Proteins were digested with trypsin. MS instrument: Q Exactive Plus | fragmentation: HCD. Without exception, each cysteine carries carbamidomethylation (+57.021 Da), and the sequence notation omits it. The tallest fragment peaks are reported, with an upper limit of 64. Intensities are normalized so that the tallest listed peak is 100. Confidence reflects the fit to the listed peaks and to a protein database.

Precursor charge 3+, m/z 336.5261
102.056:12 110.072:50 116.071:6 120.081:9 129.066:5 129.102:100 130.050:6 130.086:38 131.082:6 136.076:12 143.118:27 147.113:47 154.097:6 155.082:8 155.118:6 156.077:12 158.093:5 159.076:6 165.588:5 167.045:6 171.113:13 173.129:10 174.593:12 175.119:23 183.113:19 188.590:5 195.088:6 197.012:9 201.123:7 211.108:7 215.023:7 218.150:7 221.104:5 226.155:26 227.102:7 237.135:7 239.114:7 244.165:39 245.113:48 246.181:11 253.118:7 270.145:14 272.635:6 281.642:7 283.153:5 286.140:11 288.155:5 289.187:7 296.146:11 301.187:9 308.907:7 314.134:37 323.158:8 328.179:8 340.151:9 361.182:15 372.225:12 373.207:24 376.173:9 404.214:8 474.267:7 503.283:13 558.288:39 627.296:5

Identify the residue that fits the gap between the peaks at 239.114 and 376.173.
gap=137.059; residue=histidine (H); residue mass=137.059

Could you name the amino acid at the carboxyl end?
K, lysine.

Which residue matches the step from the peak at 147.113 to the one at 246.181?
Here the gap is 99.068, a match for valine (V) with its residue mass of 99.068.

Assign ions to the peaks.
147.113 (y1 +K), 246.181 (y2 +V), 173.129 (y3(2+) +V), 239.114 (b2 +HT), 376.173 (b3 +H), 188.590 (b3(2+)), 281.642 (b5(2+) +VS), 129.102 (y1-18), 130.086 (y1-17), 221.104 (b2-18), 272.635 (b5-18(2+)), 323.158 (b6-18(2+)), 270.145 (int VST-18), 288.155 (int VST), 110.072 (imm(H))

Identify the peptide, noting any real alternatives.
HTHVSTVVK
Probability: 98%

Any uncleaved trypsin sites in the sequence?
Missed cleavages: none.

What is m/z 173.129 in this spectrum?
It is y3(2+) at m/z 173.129: the last 3 residues (VVK), charge 2+.

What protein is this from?
Receptor-like protein kinase FERONIA (FER, Q9SCZ4), residues 691 to 699; it is shared, with other genes numbering 4.